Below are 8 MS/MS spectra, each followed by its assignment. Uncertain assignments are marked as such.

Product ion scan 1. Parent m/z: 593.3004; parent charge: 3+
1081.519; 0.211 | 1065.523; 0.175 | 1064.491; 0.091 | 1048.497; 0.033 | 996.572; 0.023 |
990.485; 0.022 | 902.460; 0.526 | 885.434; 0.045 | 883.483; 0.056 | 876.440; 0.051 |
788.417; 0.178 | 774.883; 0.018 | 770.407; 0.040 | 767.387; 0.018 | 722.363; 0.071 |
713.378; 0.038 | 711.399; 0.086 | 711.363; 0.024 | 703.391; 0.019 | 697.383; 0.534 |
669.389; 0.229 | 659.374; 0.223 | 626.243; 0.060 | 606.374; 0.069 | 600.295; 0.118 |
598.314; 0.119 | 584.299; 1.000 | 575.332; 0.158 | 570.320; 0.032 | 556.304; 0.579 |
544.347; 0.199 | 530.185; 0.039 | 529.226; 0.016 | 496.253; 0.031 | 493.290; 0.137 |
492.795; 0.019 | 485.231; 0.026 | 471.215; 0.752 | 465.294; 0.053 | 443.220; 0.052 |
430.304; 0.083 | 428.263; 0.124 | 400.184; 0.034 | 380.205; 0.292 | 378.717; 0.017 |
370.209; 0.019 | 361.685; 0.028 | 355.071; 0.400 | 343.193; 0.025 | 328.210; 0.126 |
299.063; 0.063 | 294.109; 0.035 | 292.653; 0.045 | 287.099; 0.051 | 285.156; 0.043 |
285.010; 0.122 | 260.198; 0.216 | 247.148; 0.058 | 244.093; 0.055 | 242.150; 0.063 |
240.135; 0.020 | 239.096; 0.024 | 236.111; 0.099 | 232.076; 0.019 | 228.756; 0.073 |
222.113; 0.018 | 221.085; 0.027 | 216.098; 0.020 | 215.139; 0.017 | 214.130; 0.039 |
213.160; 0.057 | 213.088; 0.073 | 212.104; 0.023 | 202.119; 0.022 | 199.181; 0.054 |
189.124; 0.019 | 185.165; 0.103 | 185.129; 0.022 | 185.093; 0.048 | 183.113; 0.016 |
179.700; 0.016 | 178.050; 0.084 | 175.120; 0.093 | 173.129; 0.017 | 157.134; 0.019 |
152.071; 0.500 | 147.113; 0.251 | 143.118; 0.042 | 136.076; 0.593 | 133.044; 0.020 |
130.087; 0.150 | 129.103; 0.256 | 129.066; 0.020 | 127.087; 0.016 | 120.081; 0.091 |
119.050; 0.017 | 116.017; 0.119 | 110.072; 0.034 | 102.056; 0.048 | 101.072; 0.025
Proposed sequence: unassigned

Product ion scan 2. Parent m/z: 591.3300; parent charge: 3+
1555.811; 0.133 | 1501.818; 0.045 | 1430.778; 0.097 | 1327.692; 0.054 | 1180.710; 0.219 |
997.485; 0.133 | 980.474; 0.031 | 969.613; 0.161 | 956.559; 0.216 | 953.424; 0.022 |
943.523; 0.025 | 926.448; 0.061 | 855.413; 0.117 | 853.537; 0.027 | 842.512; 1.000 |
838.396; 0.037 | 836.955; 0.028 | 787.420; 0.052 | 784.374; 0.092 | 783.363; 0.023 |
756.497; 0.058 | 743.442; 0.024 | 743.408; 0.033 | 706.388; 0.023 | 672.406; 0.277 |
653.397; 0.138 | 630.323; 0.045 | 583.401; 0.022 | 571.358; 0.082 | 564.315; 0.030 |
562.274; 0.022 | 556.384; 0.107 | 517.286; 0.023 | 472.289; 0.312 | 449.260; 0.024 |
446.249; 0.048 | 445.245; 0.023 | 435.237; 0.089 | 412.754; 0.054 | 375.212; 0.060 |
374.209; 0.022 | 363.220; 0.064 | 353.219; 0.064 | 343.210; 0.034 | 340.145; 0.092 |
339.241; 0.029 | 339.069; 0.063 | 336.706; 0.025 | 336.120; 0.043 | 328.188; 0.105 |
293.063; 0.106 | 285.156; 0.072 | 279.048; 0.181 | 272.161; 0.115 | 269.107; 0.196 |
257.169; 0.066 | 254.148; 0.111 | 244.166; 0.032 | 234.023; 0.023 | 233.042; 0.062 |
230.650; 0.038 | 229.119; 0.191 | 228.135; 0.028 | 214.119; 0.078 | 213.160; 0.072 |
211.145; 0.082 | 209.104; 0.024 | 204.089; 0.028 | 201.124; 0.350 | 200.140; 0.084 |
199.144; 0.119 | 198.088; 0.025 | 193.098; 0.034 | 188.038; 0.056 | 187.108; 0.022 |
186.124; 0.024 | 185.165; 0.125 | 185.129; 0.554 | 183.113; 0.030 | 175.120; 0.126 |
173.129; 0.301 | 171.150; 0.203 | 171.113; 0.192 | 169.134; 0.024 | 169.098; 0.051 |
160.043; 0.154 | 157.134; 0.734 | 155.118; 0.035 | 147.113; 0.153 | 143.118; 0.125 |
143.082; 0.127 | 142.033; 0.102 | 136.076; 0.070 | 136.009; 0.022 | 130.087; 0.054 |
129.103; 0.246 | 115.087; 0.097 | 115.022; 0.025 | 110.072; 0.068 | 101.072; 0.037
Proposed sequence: unidentified

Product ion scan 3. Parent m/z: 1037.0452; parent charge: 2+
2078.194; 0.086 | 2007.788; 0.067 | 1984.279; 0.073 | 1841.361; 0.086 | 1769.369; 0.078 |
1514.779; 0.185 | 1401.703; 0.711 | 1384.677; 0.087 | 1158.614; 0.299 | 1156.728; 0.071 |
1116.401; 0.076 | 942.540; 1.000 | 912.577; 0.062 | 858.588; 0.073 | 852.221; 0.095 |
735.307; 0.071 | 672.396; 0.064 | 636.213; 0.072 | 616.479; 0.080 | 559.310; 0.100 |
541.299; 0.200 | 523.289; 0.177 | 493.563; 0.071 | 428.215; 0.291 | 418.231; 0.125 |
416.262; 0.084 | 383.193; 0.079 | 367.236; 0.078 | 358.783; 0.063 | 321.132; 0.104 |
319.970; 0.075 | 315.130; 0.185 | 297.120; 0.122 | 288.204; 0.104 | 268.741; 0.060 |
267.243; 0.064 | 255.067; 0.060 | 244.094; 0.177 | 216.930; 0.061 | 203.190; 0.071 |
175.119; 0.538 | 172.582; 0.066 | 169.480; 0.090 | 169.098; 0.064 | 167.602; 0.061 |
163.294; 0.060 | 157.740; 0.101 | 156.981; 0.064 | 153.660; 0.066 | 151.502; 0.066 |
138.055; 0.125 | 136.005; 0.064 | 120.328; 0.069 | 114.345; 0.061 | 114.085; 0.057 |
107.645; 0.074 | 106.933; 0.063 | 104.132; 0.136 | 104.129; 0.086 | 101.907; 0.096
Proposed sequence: unassigned

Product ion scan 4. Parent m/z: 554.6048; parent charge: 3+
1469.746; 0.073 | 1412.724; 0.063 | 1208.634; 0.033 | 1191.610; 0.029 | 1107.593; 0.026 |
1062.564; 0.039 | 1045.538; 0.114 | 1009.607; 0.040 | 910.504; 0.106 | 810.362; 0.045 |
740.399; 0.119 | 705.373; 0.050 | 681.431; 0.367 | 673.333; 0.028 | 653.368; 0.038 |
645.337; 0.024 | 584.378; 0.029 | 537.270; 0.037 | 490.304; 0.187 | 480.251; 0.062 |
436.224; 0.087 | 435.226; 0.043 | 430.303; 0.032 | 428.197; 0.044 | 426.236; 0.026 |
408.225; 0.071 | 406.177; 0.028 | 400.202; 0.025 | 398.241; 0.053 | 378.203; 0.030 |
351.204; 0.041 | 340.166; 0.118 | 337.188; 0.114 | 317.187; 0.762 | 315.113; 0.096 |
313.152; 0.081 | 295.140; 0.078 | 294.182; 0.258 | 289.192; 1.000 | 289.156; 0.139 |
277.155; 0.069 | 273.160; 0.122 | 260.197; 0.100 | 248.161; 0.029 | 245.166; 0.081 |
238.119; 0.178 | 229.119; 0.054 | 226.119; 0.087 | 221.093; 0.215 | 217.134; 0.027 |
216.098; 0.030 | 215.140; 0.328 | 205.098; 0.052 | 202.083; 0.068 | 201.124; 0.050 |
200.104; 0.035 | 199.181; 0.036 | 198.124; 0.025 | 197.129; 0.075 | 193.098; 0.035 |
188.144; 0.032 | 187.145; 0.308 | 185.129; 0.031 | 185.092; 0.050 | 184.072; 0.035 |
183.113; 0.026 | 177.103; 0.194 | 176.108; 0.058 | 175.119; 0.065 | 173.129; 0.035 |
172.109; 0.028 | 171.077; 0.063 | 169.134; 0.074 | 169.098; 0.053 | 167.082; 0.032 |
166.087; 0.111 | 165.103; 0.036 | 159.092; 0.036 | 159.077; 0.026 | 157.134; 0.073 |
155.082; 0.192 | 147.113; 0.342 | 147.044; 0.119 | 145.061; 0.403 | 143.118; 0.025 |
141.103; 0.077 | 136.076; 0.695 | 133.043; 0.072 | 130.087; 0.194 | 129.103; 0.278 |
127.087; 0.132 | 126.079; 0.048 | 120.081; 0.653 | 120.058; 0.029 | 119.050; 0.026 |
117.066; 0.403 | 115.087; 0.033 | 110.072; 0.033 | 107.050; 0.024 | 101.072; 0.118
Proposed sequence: [Carbamidomethyl]-SGGFQSMGLSYPVFK - 45% or SGGFQSM[Carbamidomethyl]GLSYPVFK - 15%
Fragment assignments for the first candidate: 101.07 [imm Q], 117.07 [a1+], 120.08 [imm F], 129.10 [y1-H2O+], 130.09 [y1-NH3+], 136.08 [imm Y], 145.06 [b1+], 147.11 [y1+], 184.07 [b2-H2O+], 197.13 [y3++], 202.08 [b2+], 277.16 [y2-NH3+], 294.18 [y2+], 406.18 [b4+], 490.30 [y4+], 653.37 [y5+], 740.40 [y6+], 910.50 [y8+]

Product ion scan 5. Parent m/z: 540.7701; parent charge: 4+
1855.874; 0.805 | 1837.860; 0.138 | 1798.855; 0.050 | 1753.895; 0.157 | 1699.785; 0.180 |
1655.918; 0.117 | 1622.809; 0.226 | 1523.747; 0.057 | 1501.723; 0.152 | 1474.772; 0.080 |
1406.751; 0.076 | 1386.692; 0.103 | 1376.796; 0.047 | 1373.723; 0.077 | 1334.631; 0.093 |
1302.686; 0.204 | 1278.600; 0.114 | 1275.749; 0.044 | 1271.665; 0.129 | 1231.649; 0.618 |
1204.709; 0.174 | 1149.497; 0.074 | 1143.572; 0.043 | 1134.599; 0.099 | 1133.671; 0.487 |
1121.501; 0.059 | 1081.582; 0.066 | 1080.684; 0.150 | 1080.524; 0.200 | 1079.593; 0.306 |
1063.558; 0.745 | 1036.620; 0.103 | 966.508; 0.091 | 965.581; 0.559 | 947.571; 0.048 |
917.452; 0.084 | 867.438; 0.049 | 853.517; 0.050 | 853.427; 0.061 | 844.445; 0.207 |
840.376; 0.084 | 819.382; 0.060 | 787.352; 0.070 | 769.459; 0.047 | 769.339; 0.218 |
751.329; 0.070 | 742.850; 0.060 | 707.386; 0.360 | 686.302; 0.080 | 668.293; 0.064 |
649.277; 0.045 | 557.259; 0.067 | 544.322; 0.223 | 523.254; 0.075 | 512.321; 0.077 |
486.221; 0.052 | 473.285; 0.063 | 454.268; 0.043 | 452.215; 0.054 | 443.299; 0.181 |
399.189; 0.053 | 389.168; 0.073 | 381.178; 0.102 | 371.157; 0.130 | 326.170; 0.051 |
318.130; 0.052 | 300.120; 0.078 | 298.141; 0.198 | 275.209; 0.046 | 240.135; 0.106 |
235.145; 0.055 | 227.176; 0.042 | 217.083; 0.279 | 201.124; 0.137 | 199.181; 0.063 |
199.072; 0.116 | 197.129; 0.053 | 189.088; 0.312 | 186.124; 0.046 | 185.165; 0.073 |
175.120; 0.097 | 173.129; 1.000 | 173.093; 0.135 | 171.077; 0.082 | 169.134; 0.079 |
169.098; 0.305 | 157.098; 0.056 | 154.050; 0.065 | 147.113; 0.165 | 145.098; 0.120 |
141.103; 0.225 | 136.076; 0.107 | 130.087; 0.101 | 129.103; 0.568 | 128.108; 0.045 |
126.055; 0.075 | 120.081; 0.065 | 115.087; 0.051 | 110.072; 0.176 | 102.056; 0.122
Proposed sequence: SETAPAETAAPAPVEKS[Phospho]PAKK - 98%
Fragment assignments: 102.06 [imm E], 129.10 [y1-H2O+], 130.09 [y1-NH3+], 141.10 [int AP-CO], 145.10 [int TA-CO], 147.11 [y1+], 169.10 [int AP], 169.13 [int PV-CO], 173.09 [int TA], 189.09 [a2+], 197.13 [int PV], 199.07 [b2-H2O+], 217.08 [b2+], 240.14 [int APA], 275.21 [y2+], 298.14 [int PAE], 300.12 [b3-H2O+], 318.13 [b3+], 326.17 [int PVE], 371.16 [b4-H2O+], 389.17 [b4+], 399.19 [int ETAP], 443.30 [y4+], 454.27 [int PVEK], 486.22 [b5+], 512.32 [y5-H3PO4+], 557.26 [b6+], 668.29 [b7-H2O+], 686.30 [b7+], 769.34 [b8-H2O+], 769.46 [y7-H3PO4+], 787.35 [b8+], 840.38 [b9-H2O+], 867.44 [y7+], 965.58 [y9-H3PO4+], 966.51 [y8+], 1036.62 [y10-H3PO4+], 1063.56 [y9+], 1133.67 [y11-H3PO4+], 1134.60 [y10+], 1204.71 [y12-H3PO4+], 1231.65 [y11+], 1275.75 [y13-H3PO4+], 1302.69 [y12+], 1373.72 [y13+], 1376.80 [y14-H3PO4+], 1474.77 [y14+], 1753.90 [y17-H2O+]

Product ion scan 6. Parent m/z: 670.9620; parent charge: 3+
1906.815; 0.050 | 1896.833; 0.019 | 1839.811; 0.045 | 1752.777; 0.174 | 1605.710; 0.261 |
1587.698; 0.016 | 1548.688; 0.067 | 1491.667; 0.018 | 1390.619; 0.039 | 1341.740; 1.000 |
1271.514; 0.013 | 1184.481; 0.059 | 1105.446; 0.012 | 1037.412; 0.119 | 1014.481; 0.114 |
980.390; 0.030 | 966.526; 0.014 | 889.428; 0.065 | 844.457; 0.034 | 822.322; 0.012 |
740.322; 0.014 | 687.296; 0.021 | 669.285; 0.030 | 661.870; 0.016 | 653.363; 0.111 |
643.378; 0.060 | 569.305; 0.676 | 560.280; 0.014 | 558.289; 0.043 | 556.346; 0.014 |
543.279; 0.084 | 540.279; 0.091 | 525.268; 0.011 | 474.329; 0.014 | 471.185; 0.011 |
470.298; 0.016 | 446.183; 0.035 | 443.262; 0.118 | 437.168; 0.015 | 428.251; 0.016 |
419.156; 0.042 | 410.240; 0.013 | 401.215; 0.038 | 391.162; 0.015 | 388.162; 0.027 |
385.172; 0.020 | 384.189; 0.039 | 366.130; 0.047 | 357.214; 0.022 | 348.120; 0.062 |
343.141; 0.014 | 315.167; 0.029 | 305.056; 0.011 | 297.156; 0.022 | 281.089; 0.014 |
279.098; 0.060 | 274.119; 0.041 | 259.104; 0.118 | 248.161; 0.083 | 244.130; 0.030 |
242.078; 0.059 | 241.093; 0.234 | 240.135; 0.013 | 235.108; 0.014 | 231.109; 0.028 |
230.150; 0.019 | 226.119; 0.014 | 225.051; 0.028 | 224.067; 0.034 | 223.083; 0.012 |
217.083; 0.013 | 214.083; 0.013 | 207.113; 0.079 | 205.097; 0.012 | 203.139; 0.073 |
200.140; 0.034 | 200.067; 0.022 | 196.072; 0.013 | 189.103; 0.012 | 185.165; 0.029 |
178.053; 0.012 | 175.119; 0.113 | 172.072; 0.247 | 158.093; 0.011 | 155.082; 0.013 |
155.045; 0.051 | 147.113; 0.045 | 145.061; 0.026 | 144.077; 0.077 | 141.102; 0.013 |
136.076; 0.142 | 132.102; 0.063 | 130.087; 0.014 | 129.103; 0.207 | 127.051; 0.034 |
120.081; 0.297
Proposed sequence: NGSFGGTFNDC[Carbamidomethyl]R[Methyl]DPAPER - 55% or NGSFGGTFNDC[Carbamidomethyl]RD[Methyl]PAPER - 35%
Fragment assignments for the first candidate: 120.08 [imm F], 127.05 [int GS-H2O], 144.08 [a2+], 145.06 [int GS], 155.05 [b2-NH3+], 158.09 [y1-NH3+], 172.07 [b2+], 175.12 [y1+], 205.10 [int FG], 207.11 [int SF-CO], 231.11 [a3+], 235.11 [int SF], 241.09 [b3-H2O+], 242.08 [b3-NH3+], 259.10 [b3+], 384.19 [y3-NH3+], 388.16 [b4-H2O+], 401.22 [y3+], 446.18 [int DC[Carbamidomethyl]R[Methyl]], 569.31 [y5+], 687.30 [y11-NH3++], 1014.48 [y8+], 1390.62 [y11+], 1491.67 [y12+], 1548.69 [y13+], 1587.70 [y14-H2O+], 1605.71 [y14+], 1752.78 [y15+], 1839.81 [y16+], 1896.83 [y17+]

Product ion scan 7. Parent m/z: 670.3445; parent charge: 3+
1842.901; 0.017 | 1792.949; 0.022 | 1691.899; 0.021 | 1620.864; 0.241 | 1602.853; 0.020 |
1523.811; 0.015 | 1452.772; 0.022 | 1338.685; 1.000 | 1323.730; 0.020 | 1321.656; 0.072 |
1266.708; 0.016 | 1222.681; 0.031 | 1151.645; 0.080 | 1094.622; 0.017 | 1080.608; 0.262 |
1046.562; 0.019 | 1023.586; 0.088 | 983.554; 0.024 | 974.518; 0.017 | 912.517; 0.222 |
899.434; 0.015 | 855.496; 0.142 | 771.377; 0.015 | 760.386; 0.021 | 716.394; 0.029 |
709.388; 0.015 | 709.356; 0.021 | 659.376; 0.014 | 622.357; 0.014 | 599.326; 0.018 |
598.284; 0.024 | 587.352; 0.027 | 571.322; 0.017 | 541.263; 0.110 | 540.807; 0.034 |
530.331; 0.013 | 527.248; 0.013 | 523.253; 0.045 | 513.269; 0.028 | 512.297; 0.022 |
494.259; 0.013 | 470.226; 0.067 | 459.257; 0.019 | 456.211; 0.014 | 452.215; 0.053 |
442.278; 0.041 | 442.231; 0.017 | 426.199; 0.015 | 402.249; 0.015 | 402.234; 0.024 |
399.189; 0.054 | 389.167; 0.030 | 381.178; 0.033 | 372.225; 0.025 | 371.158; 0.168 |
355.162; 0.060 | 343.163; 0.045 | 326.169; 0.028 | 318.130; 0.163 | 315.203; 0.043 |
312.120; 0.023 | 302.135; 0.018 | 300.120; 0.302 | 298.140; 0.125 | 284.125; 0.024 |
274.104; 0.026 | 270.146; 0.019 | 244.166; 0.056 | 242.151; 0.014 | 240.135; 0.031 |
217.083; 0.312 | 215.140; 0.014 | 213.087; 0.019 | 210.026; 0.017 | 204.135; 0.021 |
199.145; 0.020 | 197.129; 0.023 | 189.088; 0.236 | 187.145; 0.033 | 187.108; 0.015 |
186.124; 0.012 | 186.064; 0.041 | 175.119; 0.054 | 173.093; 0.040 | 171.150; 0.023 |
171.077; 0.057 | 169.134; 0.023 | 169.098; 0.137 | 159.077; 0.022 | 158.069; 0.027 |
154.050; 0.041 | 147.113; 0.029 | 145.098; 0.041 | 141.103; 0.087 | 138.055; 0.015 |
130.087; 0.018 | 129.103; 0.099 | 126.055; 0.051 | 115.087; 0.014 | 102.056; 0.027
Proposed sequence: SETAPAETAAPAPVEK[Carbamidomethyl]SPAK - 35% or SETAPAETAAPAPVE[Carbamidomethyl]KSPAK - 20% or SETAPAETAAPAPVEKSPAK[Carbamidomethyl] - 10%
Fragment assignments for the first candidate: 102.06 [imm E], 129.10 [y1-H2O+], 130.09 [y1-NH3+], 147.11 [y1+], 189.09 [a2+], 217.08 [b2+], 240.14 [int APA], 270.15 [int TAP], 284.13 [int ETA-H2O], 298.14 [int PAE], 300.12 [b3-H2O+], 302.14 [int ETA], 315.20 [y3+], 318.13 [b3+], 326.17 [int PVE], 371.16 [b4-H2O+], 389.17 [b4+], 399.19 [int ETAP], 402.23 [y4+], 470.23 [int PAETA], 494.26 [int PAPVE], 540.81 [y10++], 541.26 [int PAETAA], 587.35 [y5+], 716.39 [y6+], 912.52 [y8+], 983.55 [y9+], 1080.61 [y10+], 1151.65 [y11+], 1222.68 [y12+], 1323.73 [y13+], 1452.77 [y14+], 1523.81 [y15+], 1602.85 [y16-H2O+], 1620.86 [y16+], 1691.90 [y17+], 1792.95 [y18+]

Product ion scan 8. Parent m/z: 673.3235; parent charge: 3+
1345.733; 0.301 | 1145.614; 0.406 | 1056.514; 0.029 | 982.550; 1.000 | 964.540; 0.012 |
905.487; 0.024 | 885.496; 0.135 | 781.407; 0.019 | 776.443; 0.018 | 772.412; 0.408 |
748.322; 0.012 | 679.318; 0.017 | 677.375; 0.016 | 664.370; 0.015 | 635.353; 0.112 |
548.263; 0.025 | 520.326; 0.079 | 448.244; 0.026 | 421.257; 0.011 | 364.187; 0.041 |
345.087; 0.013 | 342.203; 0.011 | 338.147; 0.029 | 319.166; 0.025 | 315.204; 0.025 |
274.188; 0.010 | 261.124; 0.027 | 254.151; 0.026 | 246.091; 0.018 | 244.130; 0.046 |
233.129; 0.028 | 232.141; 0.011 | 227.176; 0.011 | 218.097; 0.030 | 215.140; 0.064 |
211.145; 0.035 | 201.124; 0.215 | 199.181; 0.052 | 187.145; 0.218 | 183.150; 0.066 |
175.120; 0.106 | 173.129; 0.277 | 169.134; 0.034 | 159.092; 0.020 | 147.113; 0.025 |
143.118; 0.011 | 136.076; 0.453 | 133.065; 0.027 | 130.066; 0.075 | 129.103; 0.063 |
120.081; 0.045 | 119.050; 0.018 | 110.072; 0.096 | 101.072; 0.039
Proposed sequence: no reliable match

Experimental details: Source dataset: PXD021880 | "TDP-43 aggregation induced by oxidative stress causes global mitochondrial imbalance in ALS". Organism of origin: Mus musculus. Digestion protease: trypsin. For these measurements the instrument was Q Exactive HF. The peak lists were processed by MaxQuant, which moves fragments of known charge to their 1+ m/z.